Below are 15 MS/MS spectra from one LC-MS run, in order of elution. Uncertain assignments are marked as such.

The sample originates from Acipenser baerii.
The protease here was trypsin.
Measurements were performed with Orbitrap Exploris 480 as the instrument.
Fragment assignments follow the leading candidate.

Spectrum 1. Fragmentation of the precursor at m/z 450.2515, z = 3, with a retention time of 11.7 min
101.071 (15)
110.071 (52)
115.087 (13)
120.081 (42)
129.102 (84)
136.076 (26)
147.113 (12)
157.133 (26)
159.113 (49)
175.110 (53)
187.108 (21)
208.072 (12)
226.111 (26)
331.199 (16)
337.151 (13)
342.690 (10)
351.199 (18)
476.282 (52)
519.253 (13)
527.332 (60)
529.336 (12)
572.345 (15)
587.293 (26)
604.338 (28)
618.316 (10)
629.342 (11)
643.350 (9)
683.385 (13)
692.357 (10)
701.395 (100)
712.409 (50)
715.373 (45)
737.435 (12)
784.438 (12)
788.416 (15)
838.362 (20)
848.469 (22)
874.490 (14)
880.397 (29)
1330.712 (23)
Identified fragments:
y4+	476.282
y5+ +Q	604.338
y6+ +P	701.395
y6++	351.199
y7+ +F	848.469
y6-H2O+	683.385
y6-NH3++	342.690
b5-H2O+	629.342
int ENKF	519.253
Q immonium	101.071
F immonium	120.081
Rank 1: KENKFPQTLSR at M+1
Estimated confidence: 90%
Other candidates: none found
Theoretical neutral mass: 1346.7306 Da
Intensity explained: 30%

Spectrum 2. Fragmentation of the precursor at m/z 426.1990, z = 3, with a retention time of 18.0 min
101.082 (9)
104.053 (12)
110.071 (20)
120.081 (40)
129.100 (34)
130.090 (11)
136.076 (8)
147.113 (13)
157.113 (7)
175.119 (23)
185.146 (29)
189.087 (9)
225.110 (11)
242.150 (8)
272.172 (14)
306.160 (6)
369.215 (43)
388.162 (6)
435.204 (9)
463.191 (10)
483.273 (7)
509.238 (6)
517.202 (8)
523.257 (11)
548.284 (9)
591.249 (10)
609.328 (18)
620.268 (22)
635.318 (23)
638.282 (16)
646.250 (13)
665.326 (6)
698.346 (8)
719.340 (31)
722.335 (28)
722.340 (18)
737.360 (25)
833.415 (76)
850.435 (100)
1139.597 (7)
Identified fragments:
y1+ +R	175.119
y2+ +P	272.172
y4+ +NP	483.273
b3+ +SYH	388.162
b4+ +E	517.202
b5+ +E	646.250
H immonium	110.071
F immonium	120.081
Y immonium	136.076
Rank 1: SYHEEFNPPR at M+1
Estimated confidence: 90%
Other candidates: none found
Theoretical neutral mass: 1274.5680 Da
Intensity explained: 18%

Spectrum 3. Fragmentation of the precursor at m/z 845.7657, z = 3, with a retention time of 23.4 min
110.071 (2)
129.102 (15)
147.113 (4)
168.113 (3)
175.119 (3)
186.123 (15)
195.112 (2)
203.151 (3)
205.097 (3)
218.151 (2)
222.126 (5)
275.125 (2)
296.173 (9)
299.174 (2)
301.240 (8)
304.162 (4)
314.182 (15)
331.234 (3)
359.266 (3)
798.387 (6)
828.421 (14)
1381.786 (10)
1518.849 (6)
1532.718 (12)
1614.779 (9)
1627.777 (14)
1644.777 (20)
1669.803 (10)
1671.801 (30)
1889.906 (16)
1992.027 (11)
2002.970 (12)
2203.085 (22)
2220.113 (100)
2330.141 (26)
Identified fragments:
y1+ +K	147.113
y2+ +A	218.151
y3+ +L	331.234
y12+	1381.786
y13+ +H	1518.849
y17+	1992.027
y19+ +PM	2220.113
b2+ +GK	186.123
b3+ +Q	314.182
b19+	2203.085
y1-H2O+	129.102
y20-H2O+	2330.141
b2-H2O+	168.113
b3-H2O+	296.173
H immonium	110.071
Rank 1: GKQPMTQDEHPRPQTTLEQLAK at M+2
Estimated confidence: 90%
Other candidates: none found
Theoretical neutral mass: 2532.2755 Da
Intensity explained: 58%

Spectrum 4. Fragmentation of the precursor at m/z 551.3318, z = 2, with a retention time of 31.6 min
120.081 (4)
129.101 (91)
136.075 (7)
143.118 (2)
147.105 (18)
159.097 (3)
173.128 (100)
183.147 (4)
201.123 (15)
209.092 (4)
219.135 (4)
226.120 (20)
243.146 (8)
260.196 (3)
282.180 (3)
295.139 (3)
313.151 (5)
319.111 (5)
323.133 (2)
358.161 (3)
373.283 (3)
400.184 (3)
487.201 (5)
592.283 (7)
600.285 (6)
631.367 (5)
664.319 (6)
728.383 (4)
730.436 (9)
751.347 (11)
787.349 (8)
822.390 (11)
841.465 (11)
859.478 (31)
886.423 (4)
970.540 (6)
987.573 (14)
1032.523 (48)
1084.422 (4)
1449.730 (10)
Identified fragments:
y2+ +IK	260.196
y3+ +L	373.283
y5+ +EE	631.367
y6+ +V	730.436
y7+ +E	859.478
y8+ +K	987.573
b6+	728.383
b7+ +L	841.465
y1-H2O+	129.101
y8-NH3+	970.540
Rank 1: LKEVEELIK at M+1
Estimated confidence: 99%
Other candidates: none found
Theoretical neutral mass: 1099.6489 Da
Intensity explained: 35%

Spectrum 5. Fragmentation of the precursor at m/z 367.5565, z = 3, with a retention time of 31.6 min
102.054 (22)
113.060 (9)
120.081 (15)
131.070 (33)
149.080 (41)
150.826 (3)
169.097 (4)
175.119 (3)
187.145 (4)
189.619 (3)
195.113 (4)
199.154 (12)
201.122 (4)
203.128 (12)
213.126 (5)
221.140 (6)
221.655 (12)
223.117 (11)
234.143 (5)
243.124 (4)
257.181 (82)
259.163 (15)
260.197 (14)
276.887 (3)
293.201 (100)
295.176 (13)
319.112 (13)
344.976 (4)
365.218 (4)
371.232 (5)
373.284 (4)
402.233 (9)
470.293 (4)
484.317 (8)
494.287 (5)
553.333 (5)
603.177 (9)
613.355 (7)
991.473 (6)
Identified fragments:
y2+ +IK	260.197
y3+ +L	373.284
y3++	187.145
y8++	494.287
b3+ +LKE	371.232
b4+ +V	470.293
y4-H2O+	484.317
y5-H2O+	613.355
E immonium	102.054
Rank 1: LKEVEELIK
Estimated confidence: 80%
Other candidates: none found

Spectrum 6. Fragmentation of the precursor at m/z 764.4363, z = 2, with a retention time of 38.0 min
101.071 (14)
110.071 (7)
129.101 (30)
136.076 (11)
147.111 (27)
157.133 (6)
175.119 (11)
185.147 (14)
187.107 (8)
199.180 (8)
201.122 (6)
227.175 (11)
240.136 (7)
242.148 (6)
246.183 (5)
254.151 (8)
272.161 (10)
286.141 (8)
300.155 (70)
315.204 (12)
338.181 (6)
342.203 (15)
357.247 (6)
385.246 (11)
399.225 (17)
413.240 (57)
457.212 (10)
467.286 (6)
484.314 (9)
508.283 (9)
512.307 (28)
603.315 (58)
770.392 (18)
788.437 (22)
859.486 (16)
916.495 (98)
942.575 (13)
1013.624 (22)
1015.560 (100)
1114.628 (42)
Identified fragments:
y1+ +K	147.111
y2+ +V	246.183
y5+ +PEM	603.315
y7+ +GK	788.437
y9+ +GA	916.495
y10+ +V	1015.560
y10++	508.283
y11+ +V	1114.628
b3+ +ADI	300.155
b4+ +L	413.240
b5+ +V	512.307
y1-H2O+	129.101
a3+	272.161
a4+	385.246
a5+	484.314
int IL-CO	199.180
int IL	227.175
int DIL	342.203
int PEMV	457.212
Rank 1: ADILVVGAGKPEMVK at M+1
Estimated confidence: 99%
Other candidates: none found
Theoretical neutral mass: 1525.8538 Da
Intensity explained: 73%

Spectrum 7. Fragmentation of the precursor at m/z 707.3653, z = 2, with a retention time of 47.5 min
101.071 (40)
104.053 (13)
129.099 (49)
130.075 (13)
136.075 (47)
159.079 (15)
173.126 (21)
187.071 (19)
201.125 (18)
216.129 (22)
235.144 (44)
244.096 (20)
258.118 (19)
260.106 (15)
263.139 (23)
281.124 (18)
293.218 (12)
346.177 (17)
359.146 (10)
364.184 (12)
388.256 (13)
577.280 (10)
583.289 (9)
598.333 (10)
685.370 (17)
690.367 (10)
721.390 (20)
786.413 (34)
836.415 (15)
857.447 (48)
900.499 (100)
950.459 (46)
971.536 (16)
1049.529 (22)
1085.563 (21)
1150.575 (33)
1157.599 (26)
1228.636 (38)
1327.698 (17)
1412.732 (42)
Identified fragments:
y4+	388.256
y7+ +GFE	721.390
y8+ +D	836.415
y9+ +N	950.459
y10+ +V	1049.529
y11+ +T	1150.575
b2+ +VY	263.139
b3+ +T	364.184
y2-NH3+	201.125
b3-H2O+	346.177
a2+	235.144
Y immonium	136.075
Rank 1: VYTVNDGFEGLAK at M+1
Estimated confidence: 90%
Other candidates: none found
Theoretical neutral mass: 1411.6983 Da
Intensity explained: 31%

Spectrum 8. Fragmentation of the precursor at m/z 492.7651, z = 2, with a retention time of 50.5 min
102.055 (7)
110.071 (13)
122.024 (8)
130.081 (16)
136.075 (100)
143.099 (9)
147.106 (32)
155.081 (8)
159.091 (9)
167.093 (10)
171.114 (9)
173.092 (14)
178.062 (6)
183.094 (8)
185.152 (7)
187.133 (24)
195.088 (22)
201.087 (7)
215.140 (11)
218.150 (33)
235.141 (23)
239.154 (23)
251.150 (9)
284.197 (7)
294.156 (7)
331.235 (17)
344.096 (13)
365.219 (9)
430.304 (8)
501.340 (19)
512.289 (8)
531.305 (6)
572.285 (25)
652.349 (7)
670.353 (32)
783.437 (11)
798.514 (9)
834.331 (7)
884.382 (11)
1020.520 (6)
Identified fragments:
y2+ +AK	218.150
y3+ +F	365.219
y4+ +F	512.289
y6+ +GT	670.353
y7+ +L	783.437
b2+ +EA	201.087
y6-H2O+	652.349
a1+	102.055
a2+	173.092
Rank 1: EALGTFFAK at M+1
Estimated confidence: 99%
Other candidates: none found
Theoretical neutral mass: 982.5124 Da
Intensity explained: 21%

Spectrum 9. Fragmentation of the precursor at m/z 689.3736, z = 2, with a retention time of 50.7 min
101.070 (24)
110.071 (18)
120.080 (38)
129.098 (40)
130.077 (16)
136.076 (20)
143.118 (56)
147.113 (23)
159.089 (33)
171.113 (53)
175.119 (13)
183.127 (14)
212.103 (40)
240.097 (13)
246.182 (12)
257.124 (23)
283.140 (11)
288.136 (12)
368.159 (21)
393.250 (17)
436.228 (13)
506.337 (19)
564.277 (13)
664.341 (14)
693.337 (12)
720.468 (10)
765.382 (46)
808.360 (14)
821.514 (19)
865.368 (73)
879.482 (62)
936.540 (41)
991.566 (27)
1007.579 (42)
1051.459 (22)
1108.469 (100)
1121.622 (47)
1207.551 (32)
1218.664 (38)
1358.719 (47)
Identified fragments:
y1+ +R	175.119
y3+ +FN	436.228
y5+ +VE	664.341
y6+ +T	765.382
y8+ +IL	991.566
b3+ +QGA	257.124
b3-NH3+	240.097
b4-NH3+	368.159
a1+	101.070
F immonium	120.080
Rank 1: QGAQILTVEFNR at M+2
Estimated confidence: 95%
Other candidates: none found
Theoretical neutral mass: 1374.7256 Da
Intensity explained: 20%
Probably mixed in: ASPNADTTILFVK (2+, m/z 688.87): y1+ 147.113, y2+ 246.182, y3+ 393.250, y4+ 506.337, y6+ 720.468, y7+ 821.514, y8+ 936.540, y9+ 1007.579, y10+ 1121.622, y11+ 1218.664

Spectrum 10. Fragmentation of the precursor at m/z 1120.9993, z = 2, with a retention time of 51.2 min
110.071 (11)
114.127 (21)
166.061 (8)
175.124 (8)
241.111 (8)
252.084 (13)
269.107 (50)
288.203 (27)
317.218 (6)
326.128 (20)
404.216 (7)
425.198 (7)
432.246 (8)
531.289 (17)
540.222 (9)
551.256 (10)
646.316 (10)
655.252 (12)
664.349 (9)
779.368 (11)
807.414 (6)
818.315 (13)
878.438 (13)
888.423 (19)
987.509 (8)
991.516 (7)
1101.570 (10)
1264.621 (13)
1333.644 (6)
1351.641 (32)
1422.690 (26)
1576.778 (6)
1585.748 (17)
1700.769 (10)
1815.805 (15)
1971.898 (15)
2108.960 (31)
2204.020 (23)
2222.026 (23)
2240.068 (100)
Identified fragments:
y2+ +LR	288.203
y4+ +QD	531.289
y5+ +D	646.316
y8+ +VLE	987.509
y9+ +N	1101.570
y10+ +Y	1264.621
y11+ +S	1351.641
y12+ +A	1422.690
y13+ +Y	1585.748
y14+ +D	1700.769
y15+ +D	1815.805
y17+ +GV	1971.898
y18+ +H	2108.960
b2+ +MH	269.107
b3+ +G	326.128
b4+ +V	425.198
b5+ +D	540.222
b6+ +D	655.252
b7+ +Y	818.315
y11-H2O+	1333.644
a2+	241.111
H immonium	110.071
Rank 1: MHGVDDYASYNVLEDQDLR at M+1
Estimated confidence: 99%
Other candidates: none found
Theoretical neutral mass: 2238.9852 Da
Intensity explained: 55%

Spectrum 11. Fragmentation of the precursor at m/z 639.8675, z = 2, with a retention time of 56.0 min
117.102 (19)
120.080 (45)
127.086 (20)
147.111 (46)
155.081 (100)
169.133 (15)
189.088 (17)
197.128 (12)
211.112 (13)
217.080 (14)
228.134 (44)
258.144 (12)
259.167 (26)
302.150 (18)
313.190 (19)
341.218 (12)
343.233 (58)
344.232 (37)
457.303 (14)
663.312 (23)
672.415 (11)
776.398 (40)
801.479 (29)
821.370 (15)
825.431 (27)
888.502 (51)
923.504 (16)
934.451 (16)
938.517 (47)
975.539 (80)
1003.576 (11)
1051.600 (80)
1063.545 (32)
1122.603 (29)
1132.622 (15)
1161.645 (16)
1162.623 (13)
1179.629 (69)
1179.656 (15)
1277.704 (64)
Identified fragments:
y1+ +K	147.111
y7+	825.431
y8+ +L	938.517
y9+ +L	1051.600
y10+ +Q	1179.656
b2+ +VQ	228.134
b3+ +L	341.218
b9+	1003.576
b10+ +E	1132.622
y2-H2O+	258.144
y10-H2O+	1161.645
y10-NH3+	1162.623
Rank 1: VQLLATEIIEK, carrying a sodium ion in place of a proton (+21.982 Da) at an undetermined site
Estimated confidence: 90%
Other candidates: none found

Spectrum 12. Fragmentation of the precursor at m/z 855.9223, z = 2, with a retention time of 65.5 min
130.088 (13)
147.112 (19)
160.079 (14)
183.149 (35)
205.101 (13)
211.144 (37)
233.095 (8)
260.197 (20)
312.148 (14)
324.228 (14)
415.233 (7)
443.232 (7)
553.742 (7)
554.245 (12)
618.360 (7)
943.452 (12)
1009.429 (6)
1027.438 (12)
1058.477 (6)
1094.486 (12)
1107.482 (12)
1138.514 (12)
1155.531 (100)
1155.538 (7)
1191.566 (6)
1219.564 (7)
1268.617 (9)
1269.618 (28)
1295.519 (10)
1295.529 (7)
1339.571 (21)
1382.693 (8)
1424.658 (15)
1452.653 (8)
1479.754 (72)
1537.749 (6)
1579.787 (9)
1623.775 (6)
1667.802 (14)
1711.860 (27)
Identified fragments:
y1+ +K	147.112
y2+ +L	260.197
y5+ +MNI	618.360
y8+ +STD[+21.9819]	943.452
y9+ +D	1058.477
y10+ +P	1155.531
y11+ +L	1268.617
y14+ +TPI	1579.787
b2+ +MT	233.095
b4+ +PI	443.232
y1-NH3+	130.088
y10-NH3+	1138.514
a2+	205.101
int PIL	324.228
Rank 1: MTPILPDSTDMNILK with a sodium ion in place of a proton (+21.982 Da); the site is not settled
Estimated confidence: 90%
Other candidates: none found

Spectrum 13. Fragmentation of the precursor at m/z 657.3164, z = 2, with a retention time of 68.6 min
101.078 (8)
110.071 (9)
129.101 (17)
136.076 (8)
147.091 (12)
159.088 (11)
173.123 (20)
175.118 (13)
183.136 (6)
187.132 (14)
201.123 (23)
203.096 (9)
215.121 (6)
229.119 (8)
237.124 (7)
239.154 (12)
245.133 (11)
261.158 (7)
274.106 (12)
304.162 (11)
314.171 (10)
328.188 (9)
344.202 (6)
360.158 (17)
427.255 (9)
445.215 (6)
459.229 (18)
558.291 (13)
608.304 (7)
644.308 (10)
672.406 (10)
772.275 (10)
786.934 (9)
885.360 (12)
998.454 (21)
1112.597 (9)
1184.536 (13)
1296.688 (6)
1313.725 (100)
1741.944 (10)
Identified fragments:
y1+ +R	175.118
y2+ +E	304.162
y6+	772.275
y7+ +L	885.360
y8+ +L	998.454
y9+ +W	1184.536
Rank 1: KWLLGFC[+45.9877]DER at M+1
Estimated confidence: 90%
Other candidates: none found
Theoretical neutral mass: 1311.6104 Da
Intensity explained: 15%

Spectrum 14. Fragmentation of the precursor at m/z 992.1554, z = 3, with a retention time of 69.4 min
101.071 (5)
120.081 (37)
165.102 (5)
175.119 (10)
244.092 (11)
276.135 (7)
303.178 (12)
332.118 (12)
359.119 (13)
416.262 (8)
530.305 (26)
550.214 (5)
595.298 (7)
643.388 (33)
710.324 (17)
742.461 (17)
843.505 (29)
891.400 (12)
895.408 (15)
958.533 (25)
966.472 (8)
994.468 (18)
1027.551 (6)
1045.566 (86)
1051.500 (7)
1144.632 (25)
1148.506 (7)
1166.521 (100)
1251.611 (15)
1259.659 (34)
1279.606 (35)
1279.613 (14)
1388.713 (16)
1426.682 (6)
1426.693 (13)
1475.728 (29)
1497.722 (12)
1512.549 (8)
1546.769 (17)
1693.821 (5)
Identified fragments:
y1+ +R	175.119
y2+ +Q	303.178
y3+ +I	416.262
y4+ +N	530.305
y5+ +L	643.388
y6+ +V	742.461
y7+ +T	843.505
y8+ +D	958.533
y9+ +S	1045.566
y10+ +V	1144.632
y11+ +D	1259.659
y12+ +E	1388.713
y13+ +S	1475.728
y14+ +A	1546.769
b2+ +FQ	276.135
b4+ +YR	595.298
b5+ +N[+0.9840]	710.324
b7+ +GQ	895.408
b8+ +V	994.468
b9+ +G	1051.500
b10+ +D	1166.521
b11+ +I	1279.606
b12+ +F	1426.682
b13+ +A	1497.722
y9-H2O+	1027.551
b10-H2O+	1148.506
a11+	1251.611
Q immonium	101.071
F immonium	120.081
Rank 1: FQYRN[+0.9840]GQVGDIFASEDVSDTVLNIQR at M+2
Estimated confidence: 90%
Other candidates: none found
Theoretical neutral mass: 2971.4312 Da
Intensity explained: 86%

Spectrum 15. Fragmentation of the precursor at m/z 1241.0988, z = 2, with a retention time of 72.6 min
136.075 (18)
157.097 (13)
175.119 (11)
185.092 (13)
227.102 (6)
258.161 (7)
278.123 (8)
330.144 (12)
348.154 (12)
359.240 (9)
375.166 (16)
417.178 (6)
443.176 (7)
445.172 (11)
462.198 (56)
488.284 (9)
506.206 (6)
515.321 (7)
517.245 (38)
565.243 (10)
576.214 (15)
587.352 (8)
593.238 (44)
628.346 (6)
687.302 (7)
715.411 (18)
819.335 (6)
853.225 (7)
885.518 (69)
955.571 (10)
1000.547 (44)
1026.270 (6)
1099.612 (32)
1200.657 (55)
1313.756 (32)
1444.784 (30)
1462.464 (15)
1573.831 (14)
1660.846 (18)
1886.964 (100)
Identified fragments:
y1+ +R	175.119
y3+ +AI	359.240
y4+ +E	488.284
y5+ +V	587.352
y6+ +Q	715.411
y8+ +GI	885.518
y9+ +N[+0.9840]	1000.547
y10+ +V	1099.612
y11+ +T	1200.657
y12+ +L	1313.756
y13+ +M	1444.784
y14+ +E	1573.831
y15+ +S	1660.846
y17+ +PE	1886.964
b2+ +SP	185.092
b3+ +Y	348.154
b4+ +N	462.198
b5+ +M	593.238
b7+ +PE	819.335
b3-H2O+	330.144
b4-NH3+	445.172
b5-NH3+	576.214
a2+	157.097
a5+	565.243
int PE	227.102
int PYN	375.166
int PESE	443.176
int PYNM	506.206
int PESEML	687.302
Y immonium	136.075
Rank 1: SPYNMPESEMLTVN[+0.9840]GIQVEAIR at M+2
Estimated confidence: 90%
Other candidates: none found
Theoretical neutral mass: 2478.1771 Da
Intensity explained: 86%